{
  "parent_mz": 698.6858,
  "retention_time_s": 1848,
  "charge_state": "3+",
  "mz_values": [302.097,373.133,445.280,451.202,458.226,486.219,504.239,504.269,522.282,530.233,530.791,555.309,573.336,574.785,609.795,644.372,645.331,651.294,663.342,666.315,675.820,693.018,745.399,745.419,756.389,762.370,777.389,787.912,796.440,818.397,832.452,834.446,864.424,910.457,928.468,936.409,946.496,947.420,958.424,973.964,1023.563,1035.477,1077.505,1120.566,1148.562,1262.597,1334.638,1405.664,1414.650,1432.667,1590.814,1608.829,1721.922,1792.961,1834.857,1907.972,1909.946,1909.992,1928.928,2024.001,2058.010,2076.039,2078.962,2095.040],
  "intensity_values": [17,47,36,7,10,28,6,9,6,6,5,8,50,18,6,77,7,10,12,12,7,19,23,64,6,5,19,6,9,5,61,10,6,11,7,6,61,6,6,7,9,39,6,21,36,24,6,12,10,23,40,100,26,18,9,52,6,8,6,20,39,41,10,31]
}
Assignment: ADDAIPHTDVLNSTAQGQLK
Chance of being right: 0.99
Monoisotopic mass: 2093.0389 Da
Mass error: -1.6 ppm
Cleavages seen: 14 of 19
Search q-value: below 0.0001
From protein: UPF0335 protein CCNA_03428 (CCNA_03428, B8H4R9)
Location: 2-21
Protein's organism: Caulobacter vibrioides
Measured neutral mass: 2093.036 Da
Residues whose order the peaks leave open: A1-D2, H7-D9, G17-Q18, L19-K20
Fragment assignments:
m/z 302.097: b(3)
m/z 373.133: b(4)
m/z 445.280: y(4)
m/z 458.226: a(5)
m/z 486.219: b(5)
m/z 573.336: y(5)
m/z 574.785: b(11) 2+
m/z 644.372: y(6)
m/z 663.342: internal PHTDVL
m/z 666.315: b(13)-H2O 2+
m/z 693.018: p-NH3 3+
m/z 745.419: y(7)
m/z 756.389: y(14) 2+
m/z 832.452: y(8)
m/z 928.468: y(9)-H2O
m/z 936.409: b(9)
m/z 946.496: y(9)
m/z 1035.477: b(10)
m/z 1120.566: a(11)
m/z 1148.562: b(11)
m/z 1262.597: b(12)
m/z 1432.667: b(14)-H2O
m/z 1590.814: y(15)-H2O
m/z 1608.829: y(15)
m/z 1721.922: y(16)
m/z 1792.961: y(17)
m/z 1834.857: b(18)
m/z 1907.972: y(18)

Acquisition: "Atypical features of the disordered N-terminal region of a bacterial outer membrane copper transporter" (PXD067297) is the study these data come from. Sampled organism(s): Caulobacter vibrioides NA1000. Periplasmic/OM extraction with Zwittergent, FASP digestion with trypsin or trypsin/Glu-C, nanoElute C18 column, timsTOF Pro PASEF, Mascot search. The sample: strain: NA1000; medium: PYE. Enzyme used for proteolysis: trypsin. These spectra were measured on timsTOF Pro.